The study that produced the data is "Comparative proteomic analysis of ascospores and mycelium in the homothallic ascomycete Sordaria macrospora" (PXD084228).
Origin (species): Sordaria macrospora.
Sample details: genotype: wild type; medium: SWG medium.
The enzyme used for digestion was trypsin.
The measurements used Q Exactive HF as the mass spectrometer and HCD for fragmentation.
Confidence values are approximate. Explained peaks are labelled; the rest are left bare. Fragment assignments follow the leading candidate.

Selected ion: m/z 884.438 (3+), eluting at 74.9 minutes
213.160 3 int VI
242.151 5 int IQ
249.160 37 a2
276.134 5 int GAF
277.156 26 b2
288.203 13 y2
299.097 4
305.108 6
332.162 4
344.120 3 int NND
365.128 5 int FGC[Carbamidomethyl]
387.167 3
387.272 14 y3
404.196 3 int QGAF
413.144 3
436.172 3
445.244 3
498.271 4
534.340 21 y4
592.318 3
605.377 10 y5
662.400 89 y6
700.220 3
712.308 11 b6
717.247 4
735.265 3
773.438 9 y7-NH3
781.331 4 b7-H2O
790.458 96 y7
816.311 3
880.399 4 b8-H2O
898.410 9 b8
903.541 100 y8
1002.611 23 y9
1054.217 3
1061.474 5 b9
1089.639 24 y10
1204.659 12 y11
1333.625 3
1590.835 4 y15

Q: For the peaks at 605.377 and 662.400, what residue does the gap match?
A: The spacing comes out at 57.023. That corresponds to glycine (G), residue mass 57.021.

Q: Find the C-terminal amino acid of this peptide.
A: Arginine (R)

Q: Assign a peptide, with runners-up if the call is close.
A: YLFGC[Carbamidomethyl]ASVYGTNNDSVIQGAFVIR, very strong

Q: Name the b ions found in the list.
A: b2, b6, b8 and b9.

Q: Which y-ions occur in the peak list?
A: y2, y3, y4, y5, y6, y7, y8, y9, y10, y11 and y15.